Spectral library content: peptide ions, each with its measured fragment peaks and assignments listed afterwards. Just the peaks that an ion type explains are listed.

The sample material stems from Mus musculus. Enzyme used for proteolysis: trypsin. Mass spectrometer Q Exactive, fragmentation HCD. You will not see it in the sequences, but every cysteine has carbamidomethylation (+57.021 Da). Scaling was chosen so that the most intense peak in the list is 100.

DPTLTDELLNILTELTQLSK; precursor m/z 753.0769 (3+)
919.505 | 100 [y8]
885.415 | 69 [b8]
1112.546 | 47 [b10]
772.334 | 46 [b7]
1032.587 | 45 [y9]
998.497 | 44 [b9]
576.330 | 35 [y5]
689.417 | 31 [y6]
818.466 | 24 [y7]
234.144 | 24 [y2]
228.134 | 23 [LN internal]
296.123 | 23 [b3-H2O]
528.264 | 22 [b5]
409.210 | 18 [b4-H2O]
314.131 | 18 [b3]
200.138 | 15 [LN-CO internal]
1225.639 | 15 [b11]
230.112 | 15 [TQ internal]
867.410 | 15 [b8-H2O]
475.287 | 14 [y4]
1014.575 | 14 [y9-H2O]
347.228 | 13 [y3]
427.216 | 13 [b4]
980.490 | 12 [b9-H2O]
457.272 | 11 [y4-H2O]
197.128 | 11 [TL-H2O internal]
187.144 | 11 [TL-CO internal]
215.138 | 10 [TL internal]
1095.530 | 10 [b10-NH3]
458.258 | 9 [y4-NH3]
343.196 | 6 [LTQ internal]
213.086 | 6 [b2]
643.289 | 6 [b6]
203.102 | 6 [TE-CO internal]
185.091 | 5 [a2]
231.096 | 5 [TE internal]
510.257 | 5 [b5-H2O]
459.209 | 5 [LTDE internal]
1259.712 | 4 [y11]
1145.685 | 4 [y10]
216.134 | 4 [y2-H2O]
245.075 | 4 [DE internal]
341.216 | 4 [LLN internal]
P(correct): 99%

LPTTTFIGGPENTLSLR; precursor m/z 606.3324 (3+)
703.405 | 100 [y6]
375.235 | 57 [y3]
488.318 | 56 [y4]
589.367 | 46 [y5]
832.452 | 41 [y7]
661.355 | 40 [b6]
175.118 | 37 [y1]
199.107 | 32 [PT internal]
227.101 | 31 [PE internal]
1043.550 | 31 [y10]
686.390 | 28 [y6-NH3]
183.148 | 26 [a2]
814.443 | 21 [y7-H2O]
456.743 | 21 [y8-NH3^2]
173.128 | 20 [LS-CO internal]
643.341 | 20 [b6-H2O]
211.143 | 19 [b2]
685.401 | 19 [y6-H2O]
155.080 | 19 [GP internal]
1026.531 | 18 [y10-NH3]
929.498 | 18 [y8]
888.479 | 18 [b9]
465.254 | 17 [y8^2]
201.123 | 17 [LS internal]
1025.532 | 17 [y10-H2O]
341.144 | 16 [PEN internal]
288.202 | 11 [y2]
633.358 | 10 [a6]
456.249 | 9 [y8-H2O^2]
870.471 | 7 [b9-H2O]
216.097 | 7 [NT internal]
284.123 | 6 [GPE internal]
221.127 | 6 [TF-CO internal]
249.123 | 6 [TF internal]
127.086 | 6 [GP-CO internal]
212.101 | 6 [GGP internal]
P(correct): 99%

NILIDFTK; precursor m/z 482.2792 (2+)
200.138 | 100 [a2]
86.097 | 71 [immonium L/I]
736.420 | 37 [y6]
510.252 | 22 [y4]
623.336 | 21 [y5]
228.133 | 19 [b2]
395.227 | 15 [y3]
342.201 | 14 [LID internal]
88.039 | 14 [immonium D]
248.159 | 14 [y2]
147.112 | 12 [y1]
120.081 | 12 [immonium F]
129.102 | 10 [y1-H2O]
199.179 | 8 [IL-CO internal]
84.081 | 7 [immonium K-NH3]
227.174 | 5 [IL internal]
87.056 | 5 [a1]
364.149 | 4 [DFT internal]
130.086 | 4 [y1-NH3]
718.404 | 4 [y6-H2O]
230.149 | 3 [y2-H2O]
74.060 | 3 [immonium T]
341.218 | 3 [b3]
235.107 | 3 [DF-CO internal]
492.240 | 3 [y4-H2O]
376.184 | 3 [IDF internal]
346.139 | 2 [DFT-H2O internal]
263.101 | 2 [DF internal]
605.324 | 1 [y5-H2O]
249.123 | 1 [FT internal]
477.229 | 1 [IDFT internal]
229.117 | 1 [ID internal]
P(correct): 99%

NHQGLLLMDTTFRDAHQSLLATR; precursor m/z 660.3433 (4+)
252.108 | 100 [b2]
235.081 | 59 [b2-NH3]
931.958 | 51 [y16^2]
788.460 | 43 [y7]
866.438 | 42 [y15^2]
663.354 | 40 [b6]
460.286 | 39 [y4]
808.924 | 37 [y14^2]
996.553 | 37 [y9]
988.498 | 27 [y17^2]
573.370 | 26 [y5]
347.202 | 25 [y3]
550.269 | 25 [b5]
299.171 | 19 [QGL internal]
380.165 | 18 [b3]
857.926 | 18 [y15-NH3^2]
776.440 | 17 [b7]
385.727 | 16 [y7-H2O^2]
646.326 | 15 [b6-NH3]
498.780 | 15 [y9^2]
463.262 | 14 [y8^2]
284.194 | 14 [GLL internal]
533.244 | 12 [b5-NH3]
1045.039 | 12 [y18^2]
437.184 | 12 [b4]
209.103 | 11 [AH internal]
201.122 | 11 [SL internal]
363.140 | 11 [b3-NH3]
857.420 | 11 [b15^2]
771.438 | 11 [y7-NH3]
P(correct): 99%